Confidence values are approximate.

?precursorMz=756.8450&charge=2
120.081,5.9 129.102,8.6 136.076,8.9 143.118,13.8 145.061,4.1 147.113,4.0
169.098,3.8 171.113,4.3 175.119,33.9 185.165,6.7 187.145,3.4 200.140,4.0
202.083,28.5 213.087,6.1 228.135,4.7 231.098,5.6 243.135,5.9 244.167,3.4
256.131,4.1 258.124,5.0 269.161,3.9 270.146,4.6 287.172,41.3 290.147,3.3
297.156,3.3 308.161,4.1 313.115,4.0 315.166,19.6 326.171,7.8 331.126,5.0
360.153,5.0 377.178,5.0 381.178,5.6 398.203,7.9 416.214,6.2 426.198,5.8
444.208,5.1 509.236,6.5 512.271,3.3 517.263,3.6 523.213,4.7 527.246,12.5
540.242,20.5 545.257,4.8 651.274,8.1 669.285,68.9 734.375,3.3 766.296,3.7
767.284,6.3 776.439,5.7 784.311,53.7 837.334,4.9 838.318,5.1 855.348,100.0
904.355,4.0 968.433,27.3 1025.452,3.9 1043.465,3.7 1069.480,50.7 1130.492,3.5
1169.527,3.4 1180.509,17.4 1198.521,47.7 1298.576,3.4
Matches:
#1 SGGIETIAN(deam)EYSDR [0.99]
Calculated mass: 1511.6740 Da | Explained intensity: 83% | Protein: Heat shock 70 kDa protein 4L (HSPA4L, O95757) | Species: Homo sapiens | Measured neutral mass: 1511.675 Da
What each peak is:
120.081,5.9[?] 129.102,8.6[?] 136.076,8.9[imm(Y)] 143.118,13.8[internal-GI-CO] 145.061,4.1[b2] 147.113,4.0[?]
169.098,3.8[?] 171.113,4.3[internal-GI] 175.119,33.9[y1] 185.165,6.7[?] 187.145,3.4[?] 200.140,4.0[?]
202.083,28.5[b3] 213.087,6.1[internal-ET-H2O] 228.135,4.7[internal-GGI] 231.098,5.6[internal-ET] 243.135,5.9[internal-IE] 244.167,3.4[?]
256.131,4.1[?] 258.124,5.0[?] 269.161,3.9[?] 270.146,4.6[?] 287.172,41.3[a4] 290.147,3.3[y2]
297.156,3.3[b4-H2O] 308.161,4.1[?] 313.115,4.0[?] 315.166,19.6[b4] 326.171,7.8[?] 331.126,5.0[?]
360.153,5.0[y3-NH3] 377.178,5.0[y3] 381.178,5.6[?] 398.203,7.9[?] 416.214,6.2[a5] 426.198,5.8[b5-H2O]
444.208,5.1[b5] 509.236,6.5[?] 512.271,3.3[?] 517.263,3.6[a6] 523.213,4.7[y4-NH3] 527.246,12.5[b6-H2O]
540.242,20.5[y4] 545.257,4.8[b6] 651.274,8.1[y5-H2O] 669.285,68.9[y5] 734.375,3.3[?] 766.296,3.7[y6-H2O]
767.284,6.3[y6-NH3] 776.439,5.7[?] 784.311,53.7[y6] 837.334,4.9[y7-H2O] 838.318,5.1[y7-NH3] 855.348,100.0[y7]
904.355,4.0[?] 968.433,27.3[y8] 1025.452,3.9[?] 1043.465,3.7[?] 1069.480,50.7[y9] 1130.492,3.5[?]
1169.527,3.4[?] 1180.509,17.4[y10-H2O] 1198.521,47.7[y10] 1298.576,3.4[?]

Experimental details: Species: Homo sapiens. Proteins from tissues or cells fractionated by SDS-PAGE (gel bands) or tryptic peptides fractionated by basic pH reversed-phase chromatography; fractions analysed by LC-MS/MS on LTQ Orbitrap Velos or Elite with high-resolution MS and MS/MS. Sample details: clinical group: histologically normal; time: adult; material: testis; extract: basic reversed-phase peptide fractionation; method: basic reversed-phase fractionation, LTQ Orbitrap Elite; fraction: 15. The peptides result from digestion with trypsin. Peptides were fragmented with HCD.